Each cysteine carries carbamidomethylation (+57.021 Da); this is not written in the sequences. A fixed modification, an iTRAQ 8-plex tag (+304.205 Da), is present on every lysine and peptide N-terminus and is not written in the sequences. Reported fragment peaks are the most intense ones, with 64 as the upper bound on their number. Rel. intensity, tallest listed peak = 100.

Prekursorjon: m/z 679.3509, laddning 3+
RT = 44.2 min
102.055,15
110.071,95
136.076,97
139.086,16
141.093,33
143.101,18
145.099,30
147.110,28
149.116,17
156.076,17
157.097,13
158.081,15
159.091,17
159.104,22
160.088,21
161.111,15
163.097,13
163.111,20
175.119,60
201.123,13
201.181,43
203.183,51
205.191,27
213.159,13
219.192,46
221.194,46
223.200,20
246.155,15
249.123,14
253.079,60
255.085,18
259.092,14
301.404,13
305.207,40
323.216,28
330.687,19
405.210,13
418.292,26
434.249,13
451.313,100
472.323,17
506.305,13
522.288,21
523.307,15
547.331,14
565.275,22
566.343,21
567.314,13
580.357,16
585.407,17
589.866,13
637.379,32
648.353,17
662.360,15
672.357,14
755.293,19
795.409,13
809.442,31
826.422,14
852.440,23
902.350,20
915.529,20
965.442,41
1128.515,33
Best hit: LEDMDGYVTAADK (99%)
Modified residues: only the fixed ones
Chemical formula: C74[13C]14H142N20[15N]2O30S
Matched intensity: 26%
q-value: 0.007
Protein match: Peptidase M60 domain-containing protein (C7M84_018882, A0A423SG64)
Position in protein: 606-618
Observed mass: 2035.031 Da
Fragment assignments: 451.313: y1, 566.343: y2, 637.379: y3, 418.292: b1, 547.331: b2, 662.360: b3, 965.442: b6, 1128.515: b7, 102.055: immonium E, 136.076: immonium Y, 305.207: whole tag

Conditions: Organism(s): Penaeus vannamei. Recorded for this sample: material: hepatopancreas; treatment: white spot syndrome virus infection; time: 12 h post infection. The proteins underwent trypsin digestion. For these measurements the instrument was Q Exactive HF.